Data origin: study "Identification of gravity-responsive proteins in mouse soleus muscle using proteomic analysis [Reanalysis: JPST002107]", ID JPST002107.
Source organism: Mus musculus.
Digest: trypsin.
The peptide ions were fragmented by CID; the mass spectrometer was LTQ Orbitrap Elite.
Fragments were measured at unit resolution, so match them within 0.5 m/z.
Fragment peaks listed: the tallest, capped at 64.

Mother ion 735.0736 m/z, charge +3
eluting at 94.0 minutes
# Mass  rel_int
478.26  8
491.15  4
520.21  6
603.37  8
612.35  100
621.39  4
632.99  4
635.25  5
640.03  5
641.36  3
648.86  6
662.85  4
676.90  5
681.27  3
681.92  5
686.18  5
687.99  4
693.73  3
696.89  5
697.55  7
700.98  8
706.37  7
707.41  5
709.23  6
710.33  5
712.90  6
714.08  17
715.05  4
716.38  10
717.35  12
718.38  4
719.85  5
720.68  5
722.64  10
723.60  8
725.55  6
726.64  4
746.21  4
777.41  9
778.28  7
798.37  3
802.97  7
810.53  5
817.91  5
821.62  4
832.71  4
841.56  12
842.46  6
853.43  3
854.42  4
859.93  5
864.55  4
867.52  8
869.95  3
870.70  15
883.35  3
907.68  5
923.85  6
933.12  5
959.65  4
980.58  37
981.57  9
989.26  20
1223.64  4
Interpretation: ILINKDIGLPN[Deamidated]GLTFDPFSK [moderate, 70%]
Marked peaks: 478.26 -> y4 | 612.35 -> y11^2 | 681.92 -> b13^2 | 810.53 -> b7 | 841.56 -> y7 | 842.46 -> y7 M+1 | 867.52 -> b8 | 980.58 -> b9 | 981.57 -> b9 M+1 | 989.26 -> y18^2 | 1223.64 -> y11